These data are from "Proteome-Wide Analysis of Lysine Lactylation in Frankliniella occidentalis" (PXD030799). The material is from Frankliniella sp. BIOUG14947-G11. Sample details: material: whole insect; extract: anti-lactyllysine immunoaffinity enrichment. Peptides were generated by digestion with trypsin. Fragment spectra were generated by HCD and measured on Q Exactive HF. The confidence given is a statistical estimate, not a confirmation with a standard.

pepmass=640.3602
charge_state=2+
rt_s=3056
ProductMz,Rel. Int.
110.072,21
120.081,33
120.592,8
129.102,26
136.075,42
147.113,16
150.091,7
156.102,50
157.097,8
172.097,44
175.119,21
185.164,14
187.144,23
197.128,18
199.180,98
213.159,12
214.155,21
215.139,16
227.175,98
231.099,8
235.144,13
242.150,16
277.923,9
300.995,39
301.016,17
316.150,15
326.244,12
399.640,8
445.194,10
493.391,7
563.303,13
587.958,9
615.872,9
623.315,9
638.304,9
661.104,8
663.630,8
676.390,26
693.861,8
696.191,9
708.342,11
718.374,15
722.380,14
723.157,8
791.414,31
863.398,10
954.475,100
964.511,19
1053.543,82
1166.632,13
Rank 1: LLVYDLK(+72.02)TDK [0.90]
Mods: lactylation on K7
Mass error: -1.0 ppm
Matched intensity: 51%
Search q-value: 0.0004
Neutral mass: 1278.706 Da
Order taken from the database: K7-D9
Marked peaks:
m/z 129.102: y1-H2O
m/z 136.075: Imm-Y
m/z 147.113: y1
m/z 185.164: int. LV-CO
m/z 199.180: a2
m/z 213.159: int. LV
m/z 227.175: b2
m/z 326.244: b3
m/z 563.303: y4
m/z 676.390: y5
m/z 791.414: y6
m/z 954.475: y7
m/z 1053.543: y8
m/z 1166.632: y9